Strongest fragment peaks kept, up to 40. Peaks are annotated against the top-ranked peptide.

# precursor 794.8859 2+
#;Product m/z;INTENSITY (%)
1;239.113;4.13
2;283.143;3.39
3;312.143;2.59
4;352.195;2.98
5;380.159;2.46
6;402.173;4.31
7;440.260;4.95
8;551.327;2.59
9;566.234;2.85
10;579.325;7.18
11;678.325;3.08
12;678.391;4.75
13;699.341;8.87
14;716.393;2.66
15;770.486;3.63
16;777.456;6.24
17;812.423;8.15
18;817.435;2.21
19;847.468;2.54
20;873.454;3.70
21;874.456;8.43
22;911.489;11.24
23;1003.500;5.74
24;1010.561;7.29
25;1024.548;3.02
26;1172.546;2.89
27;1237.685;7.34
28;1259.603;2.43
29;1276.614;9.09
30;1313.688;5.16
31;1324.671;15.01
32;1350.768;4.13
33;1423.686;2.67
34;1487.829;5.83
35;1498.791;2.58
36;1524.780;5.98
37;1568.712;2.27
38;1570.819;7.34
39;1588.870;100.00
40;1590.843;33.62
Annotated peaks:
m/z 402.173: b3
m/z 678.325: b5
m/z 847.468: y7-CH4SO
m/z 1024.548: y8
m/z 1172.546: b9
m/z 1324.671: y10
First choice: TYHYLYLAM(ox)LER [very likely]
Modified residues: oxidation on M9
Molecular formula: C74H109N17O20S
Bond coverage: 5 of 11
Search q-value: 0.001
Neutral mass: 1587.757 Da

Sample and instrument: The specimen is from Mus musculus. Sample conditions: treatment: proximity-dependent biotinylation of Lima1 interactors; extract: anti-biotin antibody enrichment of biotinylated peptides. Cleaved with trypsin. Instrument of acquisition: timsTOF Pro. Fragment peaks have been charge-reduced to 1+ wherever their charge could be determined.